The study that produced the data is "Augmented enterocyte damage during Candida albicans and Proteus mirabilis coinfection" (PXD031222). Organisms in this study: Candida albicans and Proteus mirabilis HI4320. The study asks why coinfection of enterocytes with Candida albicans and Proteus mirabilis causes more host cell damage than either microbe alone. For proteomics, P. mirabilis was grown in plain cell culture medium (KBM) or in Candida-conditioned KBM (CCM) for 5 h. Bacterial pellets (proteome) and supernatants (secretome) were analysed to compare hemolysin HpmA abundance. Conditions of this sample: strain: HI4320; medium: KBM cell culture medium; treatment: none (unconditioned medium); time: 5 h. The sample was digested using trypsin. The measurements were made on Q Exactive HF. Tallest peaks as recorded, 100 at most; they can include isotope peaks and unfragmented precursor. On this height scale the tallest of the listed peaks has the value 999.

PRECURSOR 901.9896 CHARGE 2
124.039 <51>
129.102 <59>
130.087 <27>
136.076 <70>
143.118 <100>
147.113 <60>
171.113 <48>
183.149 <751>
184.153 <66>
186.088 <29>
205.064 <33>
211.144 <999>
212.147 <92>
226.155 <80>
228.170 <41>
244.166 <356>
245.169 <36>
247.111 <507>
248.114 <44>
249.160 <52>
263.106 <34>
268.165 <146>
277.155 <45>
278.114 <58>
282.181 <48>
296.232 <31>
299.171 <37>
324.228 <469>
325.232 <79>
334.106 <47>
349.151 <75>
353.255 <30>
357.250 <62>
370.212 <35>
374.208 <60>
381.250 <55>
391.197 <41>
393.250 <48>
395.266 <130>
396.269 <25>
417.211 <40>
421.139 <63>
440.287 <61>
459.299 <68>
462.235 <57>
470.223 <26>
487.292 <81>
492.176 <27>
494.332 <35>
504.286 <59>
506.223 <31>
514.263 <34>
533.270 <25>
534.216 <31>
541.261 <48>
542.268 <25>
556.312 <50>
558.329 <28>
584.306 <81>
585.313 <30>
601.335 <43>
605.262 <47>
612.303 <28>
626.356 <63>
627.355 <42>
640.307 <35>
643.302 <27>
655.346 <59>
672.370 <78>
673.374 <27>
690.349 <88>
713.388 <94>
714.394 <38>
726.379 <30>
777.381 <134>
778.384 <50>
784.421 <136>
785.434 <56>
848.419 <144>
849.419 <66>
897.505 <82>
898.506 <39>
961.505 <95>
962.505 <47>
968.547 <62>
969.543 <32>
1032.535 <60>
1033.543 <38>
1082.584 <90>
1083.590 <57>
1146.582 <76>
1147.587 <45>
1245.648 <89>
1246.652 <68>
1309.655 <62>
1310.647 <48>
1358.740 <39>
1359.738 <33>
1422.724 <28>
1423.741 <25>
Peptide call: AVPLLYNALASGEM[Oxidation]LPK (prob. 99%)
Molecular formula: C82H135N19O24S | Theoretical neutral mass: 1801.9648 Da | Explained intensity: 51% | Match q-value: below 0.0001 | Precursor neutral mass: 1801.965 Da
What each peak is:
y1-H2O 129.102
y1-NH3 130.087
Y immonium 136.076
a2 143.118
y1 147.113
b2 171.113
y2-H2O 226.155
y2 244.166
y2+i 245.169
b3 268.165
int NAL 299.171
int PLL 324.228
int PLL+i 325.232
int GEM[Oxidation] 334.106
int YNA 349.151
a4 353.255
y3 357.250
int NALA 370.212
b4 381.250
int LYN 391.197
int SGEM[Oxidation] 421.139
y4-CH4SO 440.287
int LYNA 462.235
int PLLY 487.292
b5 494.332
y4 504.286
int PLLYN 601.335
int PLLYNA 672.370
int PLLYNA+i 673.374
y6 690.349
y7-CH4SO 713.388
y7-CH4SO+i 714.394
y7 777.381
y7+i 778.384
y8-CH4SO 784.421
y8 848.419
y8+i 849.419
y9-CH4SO 897.505
y9-CH4SO+i 898.506
y9 961.505
y9+i 962.505
y10-CH4SO 968.547
y10-CH4SO+i 969.543
y10 1032.535
y10+i 1033.543
y11-CH4SO 1082.584
y11-CH4SO+i 1083.590
y11 1146.582
y11+i 1147.587
y12-CH4SO 1245.648
y12-CH4SO+i 1246.652
y12 1309.655
y12+i 1310.647
y13-CH4SO 1358.740
y13-CH4SO+i 1359.738
y13 1422.724